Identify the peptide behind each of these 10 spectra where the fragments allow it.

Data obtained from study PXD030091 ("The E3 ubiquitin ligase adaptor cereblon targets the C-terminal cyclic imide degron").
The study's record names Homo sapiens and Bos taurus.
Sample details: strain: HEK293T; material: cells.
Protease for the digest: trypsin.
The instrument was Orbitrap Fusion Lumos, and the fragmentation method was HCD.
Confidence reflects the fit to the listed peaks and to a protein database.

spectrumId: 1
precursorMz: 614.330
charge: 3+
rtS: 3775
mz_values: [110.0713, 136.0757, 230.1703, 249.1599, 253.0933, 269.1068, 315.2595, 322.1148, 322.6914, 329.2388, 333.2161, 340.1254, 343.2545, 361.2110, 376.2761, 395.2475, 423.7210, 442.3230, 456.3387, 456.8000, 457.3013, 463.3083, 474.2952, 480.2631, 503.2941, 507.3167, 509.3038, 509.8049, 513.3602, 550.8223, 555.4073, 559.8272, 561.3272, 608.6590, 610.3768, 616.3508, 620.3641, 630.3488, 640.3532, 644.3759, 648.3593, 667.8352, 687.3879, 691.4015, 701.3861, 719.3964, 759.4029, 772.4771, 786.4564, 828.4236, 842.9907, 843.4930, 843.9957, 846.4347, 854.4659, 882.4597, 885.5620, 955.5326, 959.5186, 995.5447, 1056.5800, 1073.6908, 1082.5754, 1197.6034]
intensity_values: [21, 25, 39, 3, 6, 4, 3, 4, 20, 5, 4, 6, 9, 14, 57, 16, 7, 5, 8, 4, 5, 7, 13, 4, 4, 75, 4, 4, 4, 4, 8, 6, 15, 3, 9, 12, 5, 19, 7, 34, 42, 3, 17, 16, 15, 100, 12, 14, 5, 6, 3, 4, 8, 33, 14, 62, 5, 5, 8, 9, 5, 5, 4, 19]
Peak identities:
y1 +K[TMT6plex]	376.2761
y2 +M	507.3167
y3 +H	644.3759
y3^2	322.6914
y4 +D	759.4029
y5 +S	846.4347
y5^2	423.7210
y6 +I	959.5186
y6^2	480.2631
b1 +[TMT6plex]-M	361.2110
b2 +L	474.2952
b3 +S	561.3272
b4 +S	648.3593
b5 +A	719.3964
b6 +Y	882.4597
b7 +I	995.5447
b8 +S	1082.5754
b9 +D	1197.6034
b10^2 +H	667.8352
y5-H2O	828.4236
b4-H2O	630.3488
b5-H2O	701.3861
a1	333.2161
a4	620.3641
a5	691.4015
a6	854.4659
precursor-NH3^3	608.6590
int. DH	253.0933
int. HM	269.1068
int. SDH-H2O	322.1148
int. SDH	340.1254
imm(H)	110.0713
imm(Y)	136.0757
whole tag	230.1703
Top candidate: [TMT6plex]-MLSSAYISDHMK[TMT6plex] [0.99]
Order not fixed by the main ion series: none

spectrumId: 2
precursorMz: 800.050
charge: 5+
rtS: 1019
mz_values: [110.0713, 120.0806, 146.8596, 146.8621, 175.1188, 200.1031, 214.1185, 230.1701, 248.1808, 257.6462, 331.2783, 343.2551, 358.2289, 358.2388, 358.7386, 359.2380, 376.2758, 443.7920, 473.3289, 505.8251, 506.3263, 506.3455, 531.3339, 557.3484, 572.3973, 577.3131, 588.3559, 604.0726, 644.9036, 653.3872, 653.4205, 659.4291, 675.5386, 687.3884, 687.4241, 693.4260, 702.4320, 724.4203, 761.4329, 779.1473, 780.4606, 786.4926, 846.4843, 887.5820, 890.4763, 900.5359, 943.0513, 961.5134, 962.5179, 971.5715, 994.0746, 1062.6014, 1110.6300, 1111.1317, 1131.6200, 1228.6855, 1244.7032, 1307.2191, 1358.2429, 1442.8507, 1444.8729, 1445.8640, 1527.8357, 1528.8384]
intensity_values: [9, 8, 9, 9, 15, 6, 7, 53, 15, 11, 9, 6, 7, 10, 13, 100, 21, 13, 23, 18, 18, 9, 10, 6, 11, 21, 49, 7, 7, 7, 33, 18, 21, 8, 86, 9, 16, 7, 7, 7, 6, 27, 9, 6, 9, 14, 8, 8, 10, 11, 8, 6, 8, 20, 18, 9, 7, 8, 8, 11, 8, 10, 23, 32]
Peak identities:
y1 +R	175.1188
y5	577.3131
y7 +AL	761.4329
y8 +E	890.4763
y9 +A	961.5134
y11 +GL	1131.6200
y12 +I	1244.7032
y14 +PW	1527.8357
y15^2 +K[TMT6plex]	943.0513
y18^2 +PHT	1110.6300
b3 +[TMT6plex]-SLT	531.3339
b4 +G	588.3559
b5 +V	687.4241
b6 +V	786.4926
b7 +N	900.5359
b8 +A	971.5715
a5	659.4291
int. PHTK[TMT6plex]	693.4260
imm(H)	110.0713
imm(F)	120.0806
whole tag	230.1701
y9 M+1	962.5179
y14 M+1	1528.8384
Top candidate: [TMT6plex]-SLTGVVNAQALTSAFSPHTK[TMT6plex]PWIGLAEALGTLMR [0.90]
Order not fixed by the main ion series: S1-T3, Q9-S16, P17-T19, P21-W22, G24-L25, A28-L29, G30-M33

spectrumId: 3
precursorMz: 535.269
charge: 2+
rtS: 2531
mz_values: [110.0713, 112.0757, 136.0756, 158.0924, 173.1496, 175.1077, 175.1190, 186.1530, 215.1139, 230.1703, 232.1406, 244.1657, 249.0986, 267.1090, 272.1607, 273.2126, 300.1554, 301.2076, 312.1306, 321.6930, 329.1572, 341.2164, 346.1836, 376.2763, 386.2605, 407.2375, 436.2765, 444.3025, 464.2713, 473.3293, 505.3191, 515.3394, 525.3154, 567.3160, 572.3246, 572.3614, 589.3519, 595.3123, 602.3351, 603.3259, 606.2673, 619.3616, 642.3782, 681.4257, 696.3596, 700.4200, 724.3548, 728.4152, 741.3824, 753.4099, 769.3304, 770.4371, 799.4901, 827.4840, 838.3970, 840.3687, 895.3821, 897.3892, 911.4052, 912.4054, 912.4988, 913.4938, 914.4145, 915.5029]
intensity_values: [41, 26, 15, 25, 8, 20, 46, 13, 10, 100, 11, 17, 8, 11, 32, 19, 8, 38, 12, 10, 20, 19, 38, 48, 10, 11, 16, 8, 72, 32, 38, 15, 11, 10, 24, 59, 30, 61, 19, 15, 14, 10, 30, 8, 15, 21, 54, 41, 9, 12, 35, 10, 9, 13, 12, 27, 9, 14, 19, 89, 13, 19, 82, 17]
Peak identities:
y1 +R	175.1190
y2 +G	232.1406
y3 +N	346.1836
y5 +ME	606.2673
y6 +Y	769.3304
b1 +[TMT6plex]-A	301.2076
b2 +Y	464.2713
b3 +M	595.3123
b4 +E	724.3548
b5 +N	838.3970
y1-NH3	158.0924
y2-NH3	215.1139
y3-NH3	329.1572
a1	273.2126
a2	436.2765
a3	567.3160
a4	696.3596
imm(Y)	136.0756
whole tag	230.1703
Top candidate: [TMT6plex]-AYMENGR [0.99]
Order not fixed by the main ion series: none

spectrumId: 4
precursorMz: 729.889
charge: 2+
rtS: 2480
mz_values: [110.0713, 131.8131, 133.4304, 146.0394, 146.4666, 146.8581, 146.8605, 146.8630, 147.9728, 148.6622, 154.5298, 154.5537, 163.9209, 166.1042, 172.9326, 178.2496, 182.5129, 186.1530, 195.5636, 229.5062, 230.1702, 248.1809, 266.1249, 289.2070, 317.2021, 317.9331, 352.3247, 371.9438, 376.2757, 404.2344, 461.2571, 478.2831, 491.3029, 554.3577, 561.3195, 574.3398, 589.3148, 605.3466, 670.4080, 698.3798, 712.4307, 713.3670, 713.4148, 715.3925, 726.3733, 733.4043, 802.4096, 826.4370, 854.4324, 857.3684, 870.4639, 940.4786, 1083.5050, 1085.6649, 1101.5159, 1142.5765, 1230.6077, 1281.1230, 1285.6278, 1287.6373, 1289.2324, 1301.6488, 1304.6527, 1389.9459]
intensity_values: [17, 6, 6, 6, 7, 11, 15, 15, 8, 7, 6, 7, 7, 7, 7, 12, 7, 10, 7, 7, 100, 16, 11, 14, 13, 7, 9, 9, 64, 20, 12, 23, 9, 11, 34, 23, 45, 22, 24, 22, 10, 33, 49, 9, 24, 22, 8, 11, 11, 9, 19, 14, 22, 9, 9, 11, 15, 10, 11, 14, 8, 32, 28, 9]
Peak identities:
y1 +K[TMT6plex]	376.2757
y2 +D	491.3029
y3 +N	605.3466
y4 +Q	733.4043
y5 +H	870.4639
y8 +SGQ	1142.5765
b1 +[TMT6plex]-S	317.2021
b2 +S	404.2344
b3 +G	461.2571
b4 +Q	589.3148
b5 +H	726.3733
b6 +Q	854.4324
b8 +ND	1083.5050
y4-H2O	715.3925
a1	289.2070
a4	561.3195
a5	698.3798
a6	826.4370
imm(H)	110.0713
whole tag	230.1702
Top candidate: [TMT6plex]-SSGQHQNDK[TMT6plex] [0.99]
Order not fixed by the main ion series: none

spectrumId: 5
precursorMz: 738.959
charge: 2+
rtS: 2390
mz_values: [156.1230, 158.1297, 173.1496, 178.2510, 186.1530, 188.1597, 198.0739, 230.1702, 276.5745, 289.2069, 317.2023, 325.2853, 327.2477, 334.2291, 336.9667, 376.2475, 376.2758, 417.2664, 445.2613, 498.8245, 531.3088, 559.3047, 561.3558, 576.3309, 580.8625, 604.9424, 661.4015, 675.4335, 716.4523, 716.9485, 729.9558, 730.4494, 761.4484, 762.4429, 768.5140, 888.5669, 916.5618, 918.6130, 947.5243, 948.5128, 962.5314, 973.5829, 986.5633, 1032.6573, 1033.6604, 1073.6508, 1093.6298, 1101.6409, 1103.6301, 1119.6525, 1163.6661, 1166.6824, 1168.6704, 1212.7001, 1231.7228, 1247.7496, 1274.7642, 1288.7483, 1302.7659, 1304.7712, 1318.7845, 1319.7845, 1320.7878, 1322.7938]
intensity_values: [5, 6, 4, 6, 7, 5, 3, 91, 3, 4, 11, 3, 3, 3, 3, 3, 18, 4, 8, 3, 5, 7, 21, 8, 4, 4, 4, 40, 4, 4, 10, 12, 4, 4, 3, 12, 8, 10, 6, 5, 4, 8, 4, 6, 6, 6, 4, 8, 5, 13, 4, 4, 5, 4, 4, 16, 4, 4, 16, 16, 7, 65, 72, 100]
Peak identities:
y1 +K[TMT6plex]	376.2758
y3 +GQ	561.3558
y4 +K[TMT6plex]	918.6130
y5 +N	1032.6573
y6^2 +Q	580.8625
b1 +[TMT6plex]-S	317.2023
b2 +Q	445.2613
b3 +N	559.3047
b4 +K[TMT6plex]	916.5618
b5 +G	973.5829
b6 +Q	1101.6409
a1	289.2069
a2	417.2664
a3	531.3088
a4	888.5669
a6	1073.6508
precursor-H2O^2	729.9558
precursor-NH3^2	730.4494
whole tag	230.1702
y5 M+1	1033.6604
Top candidate: [TMT6plex]-SQNK[TMT6plex]GQK[TMT6plex] [0.99]
Order not fixed by the main ion series: none

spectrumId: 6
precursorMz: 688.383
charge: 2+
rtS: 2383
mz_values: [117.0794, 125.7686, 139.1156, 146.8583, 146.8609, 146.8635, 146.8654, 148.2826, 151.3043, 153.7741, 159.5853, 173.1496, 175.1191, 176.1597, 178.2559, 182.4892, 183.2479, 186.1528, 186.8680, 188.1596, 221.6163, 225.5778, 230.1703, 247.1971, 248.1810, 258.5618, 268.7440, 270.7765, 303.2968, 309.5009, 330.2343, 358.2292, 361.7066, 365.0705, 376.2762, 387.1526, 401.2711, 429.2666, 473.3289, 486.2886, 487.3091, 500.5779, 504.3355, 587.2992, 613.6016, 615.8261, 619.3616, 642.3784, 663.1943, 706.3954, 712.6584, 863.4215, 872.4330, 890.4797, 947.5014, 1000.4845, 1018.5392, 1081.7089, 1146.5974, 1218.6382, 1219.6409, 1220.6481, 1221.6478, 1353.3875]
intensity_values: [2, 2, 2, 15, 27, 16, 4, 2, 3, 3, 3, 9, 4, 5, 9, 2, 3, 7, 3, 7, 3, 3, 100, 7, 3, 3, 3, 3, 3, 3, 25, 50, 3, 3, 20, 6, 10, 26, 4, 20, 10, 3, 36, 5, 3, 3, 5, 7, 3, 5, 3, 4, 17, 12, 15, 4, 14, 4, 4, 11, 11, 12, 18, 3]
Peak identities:
y1 +K[TMT6plex]	376.2762
y2 +Q	504.3355
y3 +D	619.3616
y4 +S	706.3954
y6 +PS	890.4797
y7 +G	947.5014
y8 +A	1018.5392
b1 +[TMT6plex]-Q	358.2292
b2 +A	429.2666
b3 +G	486.2886
b7	872.4330
b8 +Q	1000.4845
y2-NH3	487.3091
a1	330.2343
a2	401.2711
int. PSSD	387.1526
whole tag	230.1703
Top candidate: [TMT6plex]-QAGPSSDQK[TMT6plex] [0.99]
Order not fixed by the main ion series: P4-S5

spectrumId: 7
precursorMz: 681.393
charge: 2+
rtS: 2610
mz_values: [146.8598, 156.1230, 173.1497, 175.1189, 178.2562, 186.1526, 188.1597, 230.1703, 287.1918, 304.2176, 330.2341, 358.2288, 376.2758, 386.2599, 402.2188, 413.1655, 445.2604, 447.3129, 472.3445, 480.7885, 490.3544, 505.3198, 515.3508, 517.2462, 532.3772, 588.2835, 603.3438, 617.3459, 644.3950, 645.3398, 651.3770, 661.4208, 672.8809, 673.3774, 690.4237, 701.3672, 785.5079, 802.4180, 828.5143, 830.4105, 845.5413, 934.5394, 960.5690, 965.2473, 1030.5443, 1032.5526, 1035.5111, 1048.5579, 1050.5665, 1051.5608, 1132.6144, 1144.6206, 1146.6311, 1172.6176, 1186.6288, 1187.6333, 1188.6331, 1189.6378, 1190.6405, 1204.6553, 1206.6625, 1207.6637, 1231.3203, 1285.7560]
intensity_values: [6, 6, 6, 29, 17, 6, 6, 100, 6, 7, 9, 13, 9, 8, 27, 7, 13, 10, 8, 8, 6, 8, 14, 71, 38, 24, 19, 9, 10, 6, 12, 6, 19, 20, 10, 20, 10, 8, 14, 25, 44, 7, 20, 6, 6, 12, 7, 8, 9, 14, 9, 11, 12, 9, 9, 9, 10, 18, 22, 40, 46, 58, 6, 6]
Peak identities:
y1 +R	175.1189
y2 +K[TMT6plex]	532.3772
y3 +E	661.4208
y5 +AL	845.5413
y6 +D	960.5690
y6^2	480.7885
b1 +[TMT6plex]-G	287.1918
b2 +D	402.2188
b3 +D	517.2462
b4 +A	588.2835
b5 +L	701.3672
b6 +E	830.4105
y2-NH3	515.3508
y3-NH3	644.3950
y5-NH3	828.5143
a5	673.3774
a6	802.4180
precursor-NH3^2	672.8809
whole tag	230.1703
Top candidate: [TMT6plex]-GDDALEK[TMT6plex]R [0.99]
Order not fixed by the main ion series: none

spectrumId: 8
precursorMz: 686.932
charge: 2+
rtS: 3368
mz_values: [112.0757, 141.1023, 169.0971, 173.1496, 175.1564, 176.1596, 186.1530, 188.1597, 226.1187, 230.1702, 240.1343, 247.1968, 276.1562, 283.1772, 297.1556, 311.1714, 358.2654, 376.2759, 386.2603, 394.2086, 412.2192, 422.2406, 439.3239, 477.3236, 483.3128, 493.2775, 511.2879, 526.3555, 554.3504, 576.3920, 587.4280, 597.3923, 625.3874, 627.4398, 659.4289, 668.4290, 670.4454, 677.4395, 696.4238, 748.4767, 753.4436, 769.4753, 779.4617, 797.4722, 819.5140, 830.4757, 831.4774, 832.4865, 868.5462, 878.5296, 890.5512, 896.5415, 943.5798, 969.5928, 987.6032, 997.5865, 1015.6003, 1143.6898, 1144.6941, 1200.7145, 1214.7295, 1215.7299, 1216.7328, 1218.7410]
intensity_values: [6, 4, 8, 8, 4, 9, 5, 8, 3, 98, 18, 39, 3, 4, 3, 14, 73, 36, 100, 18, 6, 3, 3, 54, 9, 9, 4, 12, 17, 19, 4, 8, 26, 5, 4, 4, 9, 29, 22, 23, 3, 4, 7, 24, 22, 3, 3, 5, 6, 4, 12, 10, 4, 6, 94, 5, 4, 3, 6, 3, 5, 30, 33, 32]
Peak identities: none
Top candidate: unidentified

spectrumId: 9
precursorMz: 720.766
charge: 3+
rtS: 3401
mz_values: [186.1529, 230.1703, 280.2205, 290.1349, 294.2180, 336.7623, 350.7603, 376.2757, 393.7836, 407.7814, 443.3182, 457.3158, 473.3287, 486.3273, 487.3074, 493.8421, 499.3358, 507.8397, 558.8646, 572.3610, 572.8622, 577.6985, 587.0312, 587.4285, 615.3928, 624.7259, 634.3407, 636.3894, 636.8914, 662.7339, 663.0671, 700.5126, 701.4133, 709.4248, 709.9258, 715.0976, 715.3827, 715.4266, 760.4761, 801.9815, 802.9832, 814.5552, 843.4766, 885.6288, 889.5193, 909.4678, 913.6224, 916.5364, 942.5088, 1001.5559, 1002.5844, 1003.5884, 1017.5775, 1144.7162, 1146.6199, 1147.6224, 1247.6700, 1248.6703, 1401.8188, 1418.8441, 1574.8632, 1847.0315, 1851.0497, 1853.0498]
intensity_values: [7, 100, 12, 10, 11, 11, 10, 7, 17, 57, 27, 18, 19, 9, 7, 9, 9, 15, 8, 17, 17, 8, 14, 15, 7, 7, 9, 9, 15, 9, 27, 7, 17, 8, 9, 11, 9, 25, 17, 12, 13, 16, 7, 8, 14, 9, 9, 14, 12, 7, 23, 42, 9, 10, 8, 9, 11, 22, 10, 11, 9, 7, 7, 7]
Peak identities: none
Top candidate: unknown

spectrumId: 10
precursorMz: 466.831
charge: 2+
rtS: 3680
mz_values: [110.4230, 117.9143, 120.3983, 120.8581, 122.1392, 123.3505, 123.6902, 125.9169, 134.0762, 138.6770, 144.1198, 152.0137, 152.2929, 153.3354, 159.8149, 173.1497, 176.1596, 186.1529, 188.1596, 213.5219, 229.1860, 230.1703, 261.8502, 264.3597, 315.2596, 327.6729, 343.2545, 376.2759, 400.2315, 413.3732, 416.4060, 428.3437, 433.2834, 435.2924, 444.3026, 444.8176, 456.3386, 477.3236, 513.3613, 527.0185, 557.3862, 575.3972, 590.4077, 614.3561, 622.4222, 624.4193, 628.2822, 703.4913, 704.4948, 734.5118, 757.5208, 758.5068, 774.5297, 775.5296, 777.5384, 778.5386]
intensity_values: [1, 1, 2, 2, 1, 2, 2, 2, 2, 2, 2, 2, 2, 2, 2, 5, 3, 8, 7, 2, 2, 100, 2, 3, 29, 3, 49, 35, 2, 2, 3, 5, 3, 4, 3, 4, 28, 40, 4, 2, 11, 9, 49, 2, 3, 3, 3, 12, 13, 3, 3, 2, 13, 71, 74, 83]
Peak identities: none
Top candidate: unassigned